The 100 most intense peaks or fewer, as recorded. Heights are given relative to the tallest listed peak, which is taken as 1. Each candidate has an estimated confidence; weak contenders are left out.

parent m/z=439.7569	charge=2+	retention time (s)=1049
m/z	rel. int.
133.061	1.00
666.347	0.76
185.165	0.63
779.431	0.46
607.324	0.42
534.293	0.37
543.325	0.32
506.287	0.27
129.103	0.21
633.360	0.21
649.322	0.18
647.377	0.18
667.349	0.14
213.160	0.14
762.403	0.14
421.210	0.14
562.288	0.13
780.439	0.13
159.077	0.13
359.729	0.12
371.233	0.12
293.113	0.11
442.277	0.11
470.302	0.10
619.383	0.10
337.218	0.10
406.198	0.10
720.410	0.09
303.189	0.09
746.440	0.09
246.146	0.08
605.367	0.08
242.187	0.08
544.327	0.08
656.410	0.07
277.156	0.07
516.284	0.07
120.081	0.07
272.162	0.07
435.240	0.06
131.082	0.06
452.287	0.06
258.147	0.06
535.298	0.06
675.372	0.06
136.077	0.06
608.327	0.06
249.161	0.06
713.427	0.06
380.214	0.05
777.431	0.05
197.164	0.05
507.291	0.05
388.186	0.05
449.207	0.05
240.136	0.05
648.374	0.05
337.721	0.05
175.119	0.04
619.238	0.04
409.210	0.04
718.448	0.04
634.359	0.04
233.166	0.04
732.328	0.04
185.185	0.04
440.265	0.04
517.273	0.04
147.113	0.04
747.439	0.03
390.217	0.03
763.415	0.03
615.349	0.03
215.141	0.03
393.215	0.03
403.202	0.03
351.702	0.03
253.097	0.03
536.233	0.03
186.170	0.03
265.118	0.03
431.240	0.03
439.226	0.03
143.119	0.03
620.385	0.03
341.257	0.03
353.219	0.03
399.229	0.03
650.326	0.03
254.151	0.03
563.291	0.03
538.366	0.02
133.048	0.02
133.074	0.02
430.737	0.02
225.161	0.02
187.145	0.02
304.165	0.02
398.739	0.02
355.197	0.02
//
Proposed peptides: {"VLKEYLN": "99%"}
Intensity explained: 57%; Backbone bonds with an ion: 6 of 6; Protein: Aminotransferase (Subgroup I) (MMP0096, Q6M122)
Annotated peaks: y1 at 133.061 | immonium Y at 136.077 | a2 at 185.165 | a2 isotope at 186.170 | b2 at 213.160 | internal KE-H2O at 240.136 | internal LK at 242.187 | y2 at 246.146 | internal YL-CO at 249.161 | internal KE at 258.147 | internal EY-CO at 265.118 | internal YL at 277.156 | internal EY at 293.113 | b3 at 341.257 | internal EYL-H2O at 388.186 | y6++ at 390.217 | internal EYL at 406.198 | y3 at 409.210 | internal KEY at 421.210 | prec-NH3++ at 431.240 | b4-H2O at 452.287 | b4 at 470.302 | internal LKEY at 534.293 | internal LKEY isotope at 535.298 | a5 at 605.367 | b5-H2O at 615.349 | b5 at 633.360 | b5 isotope at 634.359 | y5-NH3 at 649.322 | y5-NH3 isotope at 650.326 | y5 at 666.347 | y5 isotope at 667.349 | a6 at 718.448 | b6 at 746.440 | b6 isotope at 747.439 | y6-NH3 at 762.403 | y6 at 779.431 | y6 isotope at 780.439
Likely also present: TGLTALM[Oxidation]R (2+), giving b2 at 159.077 | y1 at 175.119 | b3 at 272.162 | y3 at 435.240 | y5 at 607.324 | y6 at 720.410 | y7 at 777.431

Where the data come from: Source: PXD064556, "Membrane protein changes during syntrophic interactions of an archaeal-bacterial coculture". Species listed for the study: Nitratidesulfovibrio vulgaris str. Hildenborough and Methanococcus maripaludis S2. Conditions of this sample: treatment: monoculture; material: whole cells; medium: CCMA medium, anaerobic, 37 °C; time: stationary phase. Enzymatic digestion was performed using trypsin. Which instrument and fragmentation? Orbitrap Exploris 480 and HCD.